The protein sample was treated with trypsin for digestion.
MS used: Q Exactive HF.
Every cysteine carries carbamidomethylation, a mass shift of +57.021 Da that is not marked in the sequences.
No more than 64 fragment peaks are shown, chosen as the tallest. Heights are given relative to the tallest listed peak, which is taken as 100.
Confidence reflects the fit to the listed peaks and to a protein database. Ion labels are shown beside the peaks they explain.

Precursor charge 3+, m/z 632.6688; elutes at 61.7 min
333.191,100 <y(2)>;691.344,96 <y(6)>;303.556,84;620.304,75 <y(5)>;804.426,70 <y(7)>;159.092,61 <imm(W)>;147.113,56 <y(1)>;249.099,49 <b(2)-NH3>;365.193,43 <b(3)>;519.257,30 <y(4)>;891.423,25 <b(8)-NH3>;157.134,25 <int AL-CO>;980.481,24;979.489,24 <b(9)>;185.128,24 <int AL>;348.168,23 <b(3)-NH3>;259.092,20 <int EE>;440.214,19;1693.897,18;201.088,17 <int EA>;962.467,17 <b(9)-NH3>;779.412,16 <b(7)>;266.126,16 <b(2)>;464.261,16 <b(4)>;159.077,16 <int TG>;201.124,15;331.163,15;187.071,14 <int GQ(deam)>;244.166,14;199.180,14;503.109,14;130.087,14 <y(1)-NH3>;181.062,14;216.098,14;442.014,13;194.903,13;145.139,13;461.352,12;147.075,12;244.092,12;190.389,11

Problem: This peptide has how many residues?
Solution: Its length is 17 residues.

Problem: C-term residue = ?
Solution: Lysine [K].

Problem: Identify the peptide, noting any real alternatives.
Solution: QHVVSVEEALLATGQ(deam)WK (very high)

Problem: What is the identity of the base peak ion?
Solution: m/z 333.191 is due to y(2), that is, the last 2 residues (WK), charge 1+.